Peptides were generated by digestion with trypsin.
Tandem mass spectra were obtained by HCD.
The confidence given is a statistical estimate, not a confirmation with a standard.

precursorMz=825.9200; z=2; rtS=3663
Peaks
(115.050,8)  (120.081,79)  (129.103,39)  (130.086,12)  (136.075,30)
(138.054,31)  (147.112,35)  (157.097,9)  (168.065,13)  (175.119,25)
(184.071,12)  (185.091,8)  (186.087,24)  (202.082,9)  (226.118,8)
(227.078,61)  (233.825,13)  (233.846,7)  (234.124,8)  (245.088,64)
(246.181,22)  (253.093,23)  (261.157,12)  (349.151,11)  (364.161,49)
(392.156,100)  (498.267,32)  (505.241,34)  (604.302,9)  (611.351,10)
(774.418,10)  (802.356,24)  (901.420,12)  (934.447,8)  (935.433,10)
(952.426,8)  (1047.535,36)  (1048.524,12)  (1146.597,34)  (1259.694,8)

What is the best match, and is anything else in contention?
[Carbamyl]-SNFLVLC[Carbamidomethyl]YLHDVK
Est. probability: 0.99
Close rivals: none in contention

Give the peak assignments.
immonium F	120.081
y1-H2O	129.103
y1-NH3	130.086
immonium Y	136.075
y1	147.112
b2-H2O	227.078
b2	245.088
y2	246.181
HD internal	253.093
a3	364.161
b3	392.156
y4	498.267
b4	505.241
b5	604.302
y5	611.351
y6	774.418
y7	934.447
y8	1047.535
y9	1146.597
y10	1259.694

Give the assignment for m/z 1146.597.
mz=1146.597; ion=y9; description=the last 9 residues (VLCYLHDVK), charge 1+

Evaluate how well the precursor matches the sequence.
Using the theoretical m/z of 825.9191, one obtains an error of +1.1 ppm.

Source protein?
Prolyl endopeptidase (PREP, P48147), residues 346 to 358.

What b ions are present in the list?
b2, b3, b4 and b5.